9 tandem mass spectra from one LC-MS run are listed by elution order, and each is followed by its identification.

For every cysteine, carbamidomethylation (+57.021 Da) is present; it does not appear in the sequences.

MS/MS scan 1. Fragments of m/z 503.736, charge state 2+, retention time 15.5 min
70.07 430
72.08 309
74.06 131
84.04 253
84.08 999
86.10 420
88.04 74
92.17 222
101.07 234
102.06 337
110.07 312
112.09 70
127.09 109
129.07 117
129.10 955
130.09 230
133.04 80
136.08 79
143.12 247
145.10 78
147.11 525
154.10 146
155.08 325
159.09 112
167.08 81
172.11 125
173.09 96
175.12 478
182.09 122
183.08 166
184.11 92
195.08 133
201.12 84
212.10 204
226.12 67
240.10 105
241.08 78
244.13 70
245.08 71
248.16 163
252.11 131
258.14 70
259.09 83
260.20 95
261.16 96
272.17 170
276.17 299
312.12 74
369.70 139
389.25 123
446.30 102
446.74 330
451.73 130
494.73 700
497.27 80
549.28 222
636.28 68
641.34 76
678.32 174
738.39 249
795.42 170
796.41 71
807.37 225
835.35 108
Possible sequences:
* QAEECITR (confident)
Peak assignments:
74.06,Imm-T
84.04,Imm-E-H2O
86.10,Imm-L/I
101.07,a1
102.06,Imm-E
112.09,Imm-R-NH3
133.04,Imm-C(cam)
172.11,a2
175.12,y1
182.09,b2-H2O
183.08,b2-NH3
276.17,y2
312.12,b3-NH3
389.25,y3
494.73,p-H2O++
549.28,y4
678.32,y5
807.37,y6

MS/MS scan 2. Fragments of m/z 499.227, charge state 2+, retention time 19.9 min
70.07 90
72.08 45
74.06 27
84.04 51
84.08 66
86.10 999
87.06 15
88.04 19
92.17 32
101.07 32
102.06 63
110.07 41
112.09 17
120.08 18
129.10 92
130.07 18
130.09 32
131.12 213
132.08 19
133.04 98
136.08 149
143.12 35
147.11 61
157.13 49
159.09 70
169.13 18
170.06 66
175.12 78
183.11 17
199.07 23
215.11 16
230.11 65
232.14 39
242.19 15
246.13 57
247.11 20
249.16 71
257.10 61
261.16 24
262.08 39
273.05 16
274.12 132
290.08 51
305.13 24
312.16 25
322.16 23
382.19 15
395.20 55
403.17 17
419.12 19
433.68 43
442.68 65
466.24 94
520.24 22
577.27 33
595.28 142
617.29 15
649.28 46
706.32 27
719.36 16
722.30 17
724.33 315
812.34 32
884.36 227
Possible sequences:
* ICEEAYGR (confident)
Peak assignments:
84.04,Imm-E-H2O
86.10,Imm-L/I
102.06,Imm-E
112.09,Imm-R-NH3
133.04,Imm-C(cam)
136.08,Imm-Y
175.12,y1
215.11,y2-NH3
232.14,y2
246.13,a2
262.08,CE-CO internal
274.12,b2
290.08,CE internal
395.20,y3
403.17,b3
419.12,CEE internal
433.68,y7-H2O++
442.68,y7++
466.24,y4
577.27,y5-H2O
595.28,y5
706.32,y6-H2O
724.33,y6
884.36,y7

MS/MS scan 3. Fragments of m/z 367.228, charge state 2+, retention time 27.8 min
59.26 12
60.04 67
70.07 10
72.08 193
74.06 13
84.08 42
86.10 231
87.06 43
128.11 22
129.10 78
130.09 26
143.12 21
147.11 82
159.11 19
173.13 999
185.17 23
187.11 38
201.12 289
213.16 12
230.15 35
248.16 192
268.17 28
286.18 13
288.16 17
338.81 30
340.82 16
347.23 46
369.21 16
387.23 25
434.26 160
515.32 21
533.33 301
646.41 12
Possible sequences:
* SLVSVTK (confident)
Peak assignments:
60.04,a1
72.08,Imm-V
74.06,Imm-T
84.08,Imm-K-NH3
86.10,Imm-L/I
129.10,y1-H2O
130.09,y1-NH3
147.11,y1
159.11,VS-CO internal
173.13,a2
185.17,LV-CO internal
187.11,VS internal
201.12,b2
213.16,LV internal
230.15,y2-H2O
248.16,y2
268.17,VSV-H2O internal
286.18,VSV internal
288.16,SVT internal
347.23,y3
369.21,b4-H2O
387.23,b4
434.26,y4
515.32,y5-H2O
533.33,y5
646.41,y6

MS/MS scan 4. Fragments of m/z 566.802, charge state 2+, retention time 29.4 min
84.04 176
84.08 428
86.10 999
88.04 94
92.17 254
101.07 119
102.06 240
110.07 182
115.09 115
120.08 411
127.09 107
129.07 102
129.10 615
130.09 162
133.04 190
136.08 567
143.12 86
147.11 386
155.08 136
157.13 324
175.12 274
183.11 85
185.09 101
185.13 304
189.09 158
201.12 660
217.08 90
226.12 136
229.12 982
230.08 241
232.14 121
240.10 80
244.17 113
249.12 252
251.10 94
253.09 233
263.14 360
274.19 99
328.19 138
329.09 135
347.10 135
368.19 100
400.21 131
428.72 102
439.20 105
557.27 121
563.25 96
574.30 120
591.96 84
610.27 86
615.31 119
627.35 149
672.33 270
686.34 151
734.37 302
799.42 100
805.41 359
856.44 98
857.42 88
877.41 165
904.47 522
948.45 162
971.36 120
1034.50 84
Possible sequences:
* VEVATEETVR (confident)
Peak assignments:
84.04,Imm-E-H2O
102.06,Imm-E
175.12,y1
201.12,a2
229.12,b2
274.19,y2
328.19,b3
615.31,y5-H2O
734.37,y6
805.41,y7
904.47,y8

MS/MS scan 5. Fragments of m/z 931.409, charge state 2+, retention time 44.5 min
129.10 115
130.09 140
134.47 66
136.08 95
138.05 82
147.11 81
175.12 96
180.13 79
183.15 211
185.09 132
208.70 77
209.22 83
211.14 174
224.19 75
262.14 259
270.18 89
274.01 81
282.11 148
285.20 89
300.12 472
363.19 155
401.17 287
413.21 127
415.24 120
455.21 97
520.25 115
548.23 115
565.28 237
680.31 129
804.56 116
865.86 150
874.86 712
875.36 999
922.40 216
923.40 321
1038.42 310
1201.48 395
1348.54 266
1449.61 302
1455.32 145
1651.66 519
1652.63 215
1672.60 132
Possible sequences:
* IPSDTFYDNEDTTTDK (confident)
Peak assignments:
129.10,y1-H2O
130.09,y1-NH3
136.08,Imm-Y
147.11,y1
183.15,a2
185.09,PS internal
211.14,b2
262.14,y2
270.18,a3
282.11,PSD-H2O internal
300.12,PSD internal
363.19,y3
401.17,PSDT internal
413.21,b4
565.28,y5
680.31,y6
865.86,y15-H2O++
874.86,y15++
875.36,y15++ isotope
922.40,p-H2O++
923.40,y8
1038.42,y9
1201.48,y10
1348.54,y11
1449.61,y12
1651.66,y14

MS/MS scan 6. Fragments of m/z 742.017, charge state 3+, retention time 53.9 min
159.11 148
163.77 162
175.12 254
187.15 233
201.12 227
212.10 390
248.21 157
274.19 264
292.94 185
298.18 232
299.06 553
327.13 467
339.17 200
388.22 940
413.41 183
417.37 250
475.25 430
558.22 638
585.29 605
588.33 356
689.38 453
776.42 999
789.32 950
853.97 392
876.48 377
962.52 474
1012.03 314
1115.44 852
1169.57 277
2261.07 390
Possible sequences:
* IRDCEDPNDFSVSTLSPSGK (probable)
Peak assignments:
201.12,LS internal
212.10,PN internal
327.13,DPN internal
388.22,y4
475.25,y5
558.22,b9++
588.33,y6
689.38,y7
776.42,y8
789.32,b6
962.52,y10
1115.44,b9

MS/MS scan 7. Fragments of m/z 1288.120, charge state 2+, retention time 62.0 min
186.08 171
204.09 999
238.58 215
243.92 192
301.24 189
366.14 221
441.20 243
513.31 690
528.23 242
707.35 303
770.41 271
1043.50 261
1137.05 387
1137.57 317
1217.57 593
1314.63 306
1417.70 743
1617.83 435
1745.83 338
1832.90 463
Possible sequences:
* TNSPDLDSQSLSLSSGTDQEPLQR (probable)
Peak assignments:
441.20,PDLD internal
513.31,y4
528.23,PDLDS internal
770.41,y6
1043.50,y9
1137.05,y21++
1217.57,y11
1417.70,y13
1617.83,y15
1745.83,y16
1832.90,y17

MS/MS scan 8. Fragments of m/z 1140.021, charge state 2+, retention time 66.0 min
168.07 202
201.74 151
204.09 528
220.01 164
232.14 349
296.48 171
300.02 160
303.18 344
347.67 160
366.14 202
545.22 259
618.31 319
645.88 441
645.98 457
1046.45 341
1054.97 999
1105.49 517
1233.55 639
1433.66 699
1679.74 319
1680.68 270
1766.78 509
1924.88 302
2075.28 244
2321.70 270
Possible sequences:
* GLPSSASDMSLQTEEQWEAGR (probable)
Peak assignments:
232.14,y2
303.18,y3
545.22,PSSASD internal
618.31,y5
1046.45,y19-NH3++
1054.97,y19++
1105.49,y9
1233.55,y10
1433.66,y12
1679.74,y14
1766.78,y15

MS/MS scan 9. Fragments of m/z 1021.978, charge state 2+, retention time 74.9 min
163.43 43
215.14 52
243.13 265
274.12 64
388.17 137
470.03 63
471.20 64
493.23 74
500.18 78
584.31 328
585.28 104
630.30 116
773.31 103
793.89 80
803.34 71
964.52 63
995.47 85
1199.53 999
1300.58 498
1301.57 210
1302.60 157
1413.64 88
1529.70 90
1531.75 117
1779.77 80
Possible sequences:
* LEICNLTPDTLTCDSYK (probable)
Peak assignments:
215.14,a2
243.13,b2
274.12,IC internal
388.17,ICN internal
630.30,b5
773.31,y6
1199.53,y10
1300.58,y11
1413.64,y12

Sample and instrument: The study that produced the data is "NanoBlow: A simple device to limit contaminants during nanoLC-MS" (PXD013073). The origin of the sample is Mus musculus. Experimental condition: material: brain tryptic digest; dose: 100 ng peptide injected. The protease here was trypsin. Spectra were acquired by HCD fragmentation; the instrument was Q Exactive.